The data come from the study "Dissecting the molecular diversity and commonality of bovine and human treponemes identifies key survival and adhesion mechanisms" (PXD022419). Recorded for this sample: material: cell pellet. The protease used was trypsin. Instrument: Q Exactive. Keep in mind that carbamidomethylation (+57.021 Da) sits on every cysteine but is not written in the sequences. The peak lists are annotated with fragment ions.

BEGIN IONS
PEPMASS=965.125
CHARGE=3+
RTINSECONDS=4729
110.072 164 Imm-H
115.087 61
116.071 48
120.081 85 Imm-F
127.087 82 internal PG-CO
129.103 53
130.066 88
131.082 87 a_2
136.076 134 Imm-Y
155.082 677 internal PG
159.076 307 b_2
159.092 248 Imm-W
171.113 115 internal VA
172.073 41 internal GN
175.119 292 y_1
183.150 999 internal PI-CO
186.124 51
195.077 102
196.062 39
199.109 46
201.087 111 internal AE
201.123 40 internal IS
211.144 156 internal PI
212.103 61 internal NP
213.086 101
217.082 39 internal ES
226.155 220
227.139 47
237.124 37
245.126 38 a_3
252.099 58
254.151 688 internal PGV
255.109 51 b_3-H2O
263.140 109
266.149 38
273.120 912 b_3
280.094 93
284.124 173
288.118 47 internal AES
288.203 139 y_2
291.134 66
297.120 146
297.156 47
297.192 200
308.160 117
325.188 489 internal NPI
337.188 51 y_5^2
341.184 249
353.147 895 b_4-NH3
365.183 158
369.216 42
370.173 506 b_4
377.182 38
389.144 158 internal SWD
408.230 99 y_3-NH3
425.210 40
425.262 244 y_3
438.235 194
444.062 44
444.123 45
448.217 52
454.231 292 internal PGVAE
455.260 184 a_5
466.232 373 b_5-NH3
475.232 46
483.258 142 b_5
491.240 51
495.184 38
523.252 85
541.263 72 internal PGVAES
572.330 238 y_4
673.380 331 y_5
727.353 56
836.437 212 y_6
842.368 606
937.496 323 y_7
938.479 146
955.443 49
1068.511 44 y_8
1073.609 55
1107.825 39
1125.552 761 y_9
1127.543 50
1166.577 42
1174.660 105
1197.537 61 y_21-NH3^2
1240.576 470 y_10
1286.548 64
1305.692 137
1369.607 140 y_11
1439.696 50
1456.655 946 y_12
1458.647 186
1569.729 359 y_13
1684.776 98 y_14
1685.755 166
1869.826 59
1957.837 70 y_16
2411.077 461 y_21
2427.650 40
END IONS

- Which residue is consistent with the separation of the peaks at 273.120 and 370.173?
  It works out to 97.053, which fits proline (P) (residue mass 97.053).

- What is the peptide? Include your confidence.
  {"TGNPIPGVAESWDISEDGMTYTFHLR": 0.99}

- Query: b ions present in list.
  b2, b3, b4 and b5.

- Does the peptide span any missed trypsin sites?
  No.

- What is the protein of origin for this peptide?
  Solute-binding protein family 5 domain-containing protein (HMPREF9195_01266, A0AA87NS15, Treponema medium), residues 79 to 104.